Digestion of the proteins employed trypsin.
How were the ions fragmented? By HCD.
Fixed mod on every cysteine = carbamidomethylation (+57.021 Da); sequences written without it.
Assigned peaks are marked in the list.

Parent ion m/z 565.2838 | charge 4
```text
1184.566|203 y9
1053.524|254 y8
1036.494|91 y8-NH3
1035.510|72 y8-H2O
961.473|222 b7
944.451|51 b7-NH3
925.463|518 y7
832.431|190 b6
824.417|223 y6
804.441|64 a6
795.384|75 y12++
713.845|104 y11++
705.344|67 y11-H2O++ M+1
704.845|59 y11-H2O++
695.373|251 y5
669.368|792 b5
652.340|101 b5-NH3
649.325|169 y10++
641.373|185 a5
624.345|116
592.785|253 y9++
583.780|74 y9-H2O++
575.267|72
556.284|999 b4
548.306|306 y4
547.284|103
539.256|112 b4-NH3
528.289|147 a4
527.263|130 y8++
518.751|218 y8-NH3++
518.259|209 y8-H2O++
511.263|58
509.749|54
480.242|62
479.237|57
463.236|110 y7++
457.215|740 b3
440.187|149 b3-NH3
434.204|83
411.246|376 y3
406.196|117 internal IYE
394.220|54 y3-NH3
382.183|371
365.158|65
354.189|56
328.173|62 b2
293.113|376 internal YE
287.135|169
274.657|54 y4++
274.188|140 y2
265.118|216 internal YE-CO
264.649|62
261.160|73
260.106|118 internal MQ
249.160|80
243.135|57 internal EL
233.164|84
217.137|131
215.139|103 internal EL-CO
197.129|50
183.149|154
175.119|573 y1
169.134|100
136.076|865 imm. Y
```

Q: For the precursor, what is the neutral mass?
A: From (m/z − 1.00728) × 4 we get 2257.106 Da.

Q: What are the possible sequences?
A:
- [+43.0058]-RQEVIYELMQTEFHHVR (confidence 99%)

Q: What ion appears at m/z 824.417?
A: The signal at m/z 824.417 is annotated y6: the last 6 residues (EFHHVR), charge 1+.

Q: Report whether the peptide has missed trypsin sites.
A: Missed cleavage count: 1; located after R1.

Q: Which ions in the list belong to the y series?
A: y1, y2, y3, y4, y5, y6, y7, y8, y9, y10, y11 and y12.

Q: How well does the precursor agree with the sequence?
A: Expected m/z 565.2838; deviation -0.1 ppm.